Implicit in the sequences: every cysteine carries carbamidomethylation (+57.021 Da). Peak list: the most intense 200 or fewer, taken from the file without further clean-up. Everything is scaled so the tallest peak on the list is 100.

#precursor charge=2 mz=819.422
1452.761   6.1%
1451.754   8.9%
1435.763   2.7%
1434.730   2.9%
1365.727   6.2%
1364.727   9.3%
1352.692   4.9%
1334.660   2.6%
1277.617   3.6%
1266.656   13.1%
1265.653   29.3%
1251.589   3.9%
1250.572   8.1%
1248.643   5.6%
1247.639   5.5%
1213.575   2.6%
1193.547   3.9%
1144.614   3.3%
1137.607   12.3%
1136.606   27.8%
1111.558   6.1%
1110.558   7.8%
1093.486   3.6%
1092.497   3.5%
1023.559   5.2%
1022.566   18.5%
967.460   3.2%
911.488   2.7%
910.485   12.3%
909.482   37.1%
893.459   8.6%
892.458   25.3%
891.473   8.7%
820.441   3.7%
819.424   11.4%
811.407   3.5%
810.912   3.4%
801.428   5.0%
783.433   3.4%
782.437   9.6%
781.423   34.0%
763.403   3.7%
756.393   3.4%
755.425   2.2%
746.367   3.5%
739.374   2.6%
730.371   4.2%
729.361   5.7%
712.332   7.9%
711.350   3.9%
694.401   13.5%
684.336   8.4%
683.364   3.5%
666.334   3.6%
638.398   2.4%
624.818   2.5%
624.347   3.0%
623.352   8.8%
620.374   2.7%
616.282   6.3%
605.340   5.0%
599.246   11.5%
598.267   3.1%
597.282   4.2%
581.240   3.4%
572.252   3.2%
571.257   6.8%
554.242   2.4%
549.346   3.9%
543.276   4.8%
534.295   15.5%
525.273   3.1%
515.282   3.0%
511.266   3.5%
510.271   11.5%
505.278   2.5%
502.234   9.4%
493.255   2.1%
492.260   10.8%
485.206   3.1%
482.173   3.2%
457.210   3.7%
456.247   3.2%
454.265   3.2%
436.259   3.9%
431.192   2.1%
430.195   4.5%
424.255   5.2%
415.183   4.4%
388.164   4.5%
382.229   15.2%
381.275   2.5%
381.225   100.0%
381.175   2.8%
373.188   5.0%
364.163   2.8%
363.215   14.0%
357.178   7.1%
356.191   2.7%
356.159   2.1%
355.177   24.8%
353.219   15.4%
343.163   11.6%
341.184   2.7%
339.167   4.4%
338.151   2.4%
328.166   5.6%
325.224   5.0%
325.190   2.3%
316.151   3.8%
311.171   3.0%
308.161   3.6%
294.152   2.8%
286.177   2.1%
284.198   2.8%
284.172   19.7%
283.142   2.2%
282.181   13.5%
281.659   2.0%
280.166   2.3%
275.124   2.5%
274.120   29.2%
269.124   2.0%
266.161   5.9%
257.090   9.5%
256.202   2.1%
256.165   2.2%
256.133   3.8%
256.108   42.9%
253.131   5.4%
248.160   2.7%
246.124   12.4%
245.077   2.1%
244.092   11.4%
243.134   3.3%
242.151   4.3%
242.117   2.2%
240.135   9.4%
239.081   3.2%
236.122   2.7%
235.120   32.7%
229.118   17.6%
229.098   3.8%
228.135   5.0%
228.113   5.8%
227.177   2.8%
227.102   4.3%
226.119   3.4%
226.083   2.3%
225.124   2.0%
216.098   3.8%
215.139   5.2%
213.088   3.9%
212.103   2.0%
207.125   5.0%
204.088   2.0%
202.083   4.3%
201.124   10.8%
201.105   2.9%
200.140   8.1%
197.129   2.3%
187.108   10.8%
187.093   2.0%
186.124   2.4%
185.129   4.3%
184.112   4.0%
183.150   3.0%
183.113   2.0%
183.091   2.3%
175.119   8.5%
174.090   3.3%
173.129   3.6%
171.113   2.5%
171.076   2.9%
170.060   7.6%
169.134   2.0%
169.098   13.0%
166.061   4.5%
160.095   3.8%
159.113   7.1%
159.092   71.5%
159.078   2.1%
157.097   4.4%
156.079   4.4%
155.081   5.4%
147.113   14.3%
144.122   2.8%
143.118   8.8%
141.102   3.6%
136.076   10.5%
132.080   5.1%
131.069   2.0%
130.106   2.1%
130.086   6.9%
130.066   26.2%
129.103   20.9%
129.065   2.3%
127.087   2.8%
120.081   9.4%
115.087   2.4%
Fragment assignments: 147.11: y1 +K; 284.17: y2 +H; 381.23: y3 +P; 510.27: y4 +E; 623.35: y5 +L; 694.40: y6 +A; 781.42: y7 +S; 909.48: y8 +Q; 1022.57: y9 +I; 1136.61: y10 +N; 1265.65: y11 +E; 1364.73: y12 +V; 1451.75: y13 +S; 274.12: b2 +WS; 373.19: b3 +V; 502.23: b4 +E; 616.28: b5 +N; 729.36: b6 +I; 746.37: b13^2; 129.10: y1-H2O; 130.09: y1-NH3; 266.16: y2-H2O; 363.22: y3-H2O; 492.26: y4-H2O; 605.34: y5-H2O; 763.40: y7-H2O; 891.47: y8-H2O; 892.46: y8-NH3; 1247.64: y11-H2O; 1248.64: y11-NH3; 624.82: y11-NH3^2; 1434.73: y13-NH3; 256.11: b2-H2O; 355.18: b3-H2O; 598.27: b5-H2O; 599.25: b5-NH3; 711.35: b6-H2O; 712.33: b6-NH3; 1110.56: b10-H2O; 246.12: a2; 810.91: p-NH3^2; 819.42: p^2; 159.08: SA internal; 159.11: SV-CO internal; 169.10: SV-H2O internal; 185.13: AL internal; 187.11: SV internal; 200.14: NI-CO internal; 201.12: VE-CO internal; 207.13: PH-CO internal; 215.14: LE-CO internal; 216.10: QS internal; 225.12: LE-H2O internal; 226.08: EN-H2O internal; 227.10: EP internal; 228.14: NI internal; 229.12: VE internal; 235.12: PH internal; 242.15: IQ internal; 243.13: LE internal; 244.09: EN internal; 316.15: SVE internal; 339.17: ENI-H2O internal; 343.16: VEN internal; 357.18: ENI internal; 364.16: EPH internal; 430.20: SVEN internal; 456.25: VENI internal; 159.09: immonium W; 130.11: y1-H2O M+1; 160.10: immonium W M+1; 236.12: PH internal M+1; 275.12: b2 M+1; 382.23: y3 M+1; 730.37: b6 M+1; 811.41: p-NH3^2 M+1; 893.46: y8-NH3 M+1; 910.49: y8 M+1; 911.49: y8 M+2; 1111.56: b10-H2O M+1; 1137.61: y10 M+1; 1266.66: y11 M+1; 1365.73: y12 M+1; 1452.76: y13 M+1
Best candidate: WSVENIQSALEPHK (99%)
Formula: C73H112N20O23
Explained intensity: 67%
Bonds covered: 13 of 13
Stretches of unproven order: none

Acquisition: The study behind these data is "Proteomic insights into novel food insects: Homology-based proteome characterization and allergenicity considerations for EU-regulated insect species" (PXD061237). Cleaved with trypsin. Source instrument: Q Exactive HF.